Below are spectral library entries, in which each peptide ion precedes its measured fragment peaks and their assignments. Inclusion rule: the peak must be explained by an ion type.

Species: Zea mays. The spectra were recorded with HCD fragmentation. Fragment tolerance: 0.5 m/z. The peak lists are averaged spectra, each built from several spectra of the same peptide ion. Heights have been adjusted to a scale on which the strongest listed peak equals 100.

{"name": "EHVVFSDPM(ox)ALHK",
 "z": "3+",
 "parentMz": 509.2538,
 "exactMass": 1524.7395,
 "peak_list": [[147.16,28,"y1"],[239.16,6,"a2"],[249.15,90,"b2-H2O"],[267.18,93,"b2"],[284.18,36,"y2"],[366.26,100,"b3"],[447.29,42,"b4-H2O or b8-H2O^2"],[450.38,9,"y4-H2O"],[468.38,33,"y4"],[584.40,19,"a5"],[612.42,18,"b5"],[615.45,24,"y5"],[681.45,9,"b6-H2O or b12-H2O^2"],[712.46,52,"y6"],[713.47,21,"y6 isotope"],[796.41,13,"b7-H2O"],[797.46,7,"b7-H2O isotope"],[814.49,21,"b7"],[914.51,12,"y8"],[915.49,7,"y8 isotope"]]}
Confidence: almost certain